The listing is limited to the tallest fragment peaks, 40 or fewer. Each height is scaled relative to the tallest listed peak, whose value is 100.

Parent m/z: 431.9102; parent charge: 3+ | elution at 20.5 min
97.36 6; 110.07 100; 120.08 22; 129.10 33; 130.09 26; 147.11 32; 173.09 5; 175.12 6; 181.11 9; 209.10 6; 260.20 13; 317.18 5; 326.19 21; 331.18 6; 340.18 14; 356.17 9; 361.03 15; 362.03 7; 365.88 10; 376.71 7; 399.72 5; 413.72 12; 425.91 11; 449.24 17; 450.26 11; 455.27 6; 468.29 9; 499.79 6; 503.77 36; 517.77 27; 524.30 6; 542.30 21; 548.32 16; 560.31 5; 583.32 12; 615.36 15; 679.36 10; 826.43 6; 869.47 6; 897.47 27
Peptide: RLQGSHFAHLK, probability 99%
Mods: none
Molecular formula: C58H92N20O14
Precursor error: -1.1 ppm
Bonds covered: 7 of 10
Observed mass: 1292.709 Da
Order not shown by the fragments: R1-G4
Ions assigned: immonium H at 110.07, immonium F at 120.08, y1-H2O at 129.10, y1-NH3 at 130.09, y1 at 147.11, int AH-CO at 181.11, int AH at 209.10, y2 at 260.20, b6-H2O++ at 331.18, b6++ at 340.18, int HFA at 356.17, y6++ at 376.71, b7++ at 413.72, p-H2O+++ at 425.91, b8++ at 449.24, b4 at 455.27, y4 at 468.29, b9++ at 517.77, b5-H2O at 524.30, b5 at 542.30, y10-H2O++ at 560.31, y5 at 615.36, b6 at 679.36, b7 at 826.43, a8 at 869.47, b8 at 897.47

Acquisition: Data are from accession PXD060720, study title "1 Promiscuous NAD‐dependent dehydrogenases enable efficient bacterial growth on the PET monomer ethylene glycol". Biological source: Paracoccus denitrificans SD1. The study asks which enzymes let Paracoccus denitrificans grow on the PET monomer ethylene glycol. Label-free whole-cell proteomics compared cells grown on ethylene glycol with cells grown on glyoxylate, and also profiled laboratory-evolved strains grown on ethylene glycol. Conditions of this sample: material: cells. The sample was digested using trypsin. Recorded with HCD fragmentation (instrument: Orbitrap Exploris 480).